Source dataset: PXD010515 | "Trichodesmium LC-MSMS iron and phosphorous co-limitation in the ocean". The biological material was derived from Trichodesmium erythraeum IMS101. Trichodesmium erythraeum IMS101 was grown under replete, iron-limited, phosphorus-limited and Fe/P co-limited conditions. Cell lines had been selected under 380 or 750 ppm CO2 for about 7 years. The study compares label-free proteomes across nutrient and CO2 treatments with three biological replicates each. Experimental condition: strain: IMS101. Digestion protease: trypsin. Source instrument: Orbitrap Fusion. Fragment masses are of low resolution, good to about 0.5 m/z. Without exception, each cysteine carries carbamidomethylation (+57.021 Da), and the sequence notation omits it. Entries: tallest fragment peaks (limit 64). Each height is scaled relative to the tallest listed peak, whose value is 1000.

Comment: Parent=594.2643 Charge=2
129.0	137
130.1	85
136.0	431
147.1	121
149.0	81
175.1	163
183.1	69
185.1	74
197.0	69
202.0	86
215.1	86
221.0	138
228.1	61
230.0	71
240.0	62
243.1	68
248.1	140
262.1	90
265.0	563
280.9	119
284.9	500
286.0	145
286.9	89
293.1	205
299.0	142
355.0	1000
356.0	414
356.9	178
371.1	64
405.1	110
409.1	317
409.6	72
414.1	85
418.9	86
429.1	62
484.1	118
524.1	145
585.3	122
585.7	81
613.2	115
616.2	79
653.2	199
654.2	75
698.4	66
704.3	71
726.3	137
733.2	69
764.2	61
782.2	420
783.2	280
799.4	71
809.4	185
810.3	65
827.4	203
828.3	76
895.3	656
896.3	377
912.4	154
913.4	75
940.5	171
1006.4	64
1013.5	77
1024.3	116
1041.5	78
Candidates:
- YELEEDFSR (confident, 99%)
Theoretical neutral mass: 1186.5142 Da | Precursor mass error: -0.2 ppm | Intensity explained: 34% | Bond coverage: 8 of 8 | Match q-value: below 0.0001 | Precursor neutral mass: 1186.514 Da | Order taken from the database: none
What each peak is:
y1: 175.1
y2: 262.1
y3: 409.1
y4: 524.1
y5: 653.2
y6: 782.2
y7: 895.3
y8: 1024.3
b2: 293.1
b8: 1013.5
y6-H2O: 764.2
y8-H2O: 1006.4
a2: 265.0
prec-H2O++: 585.3
y5 M+1: 654.2
y7 M+1: 896.3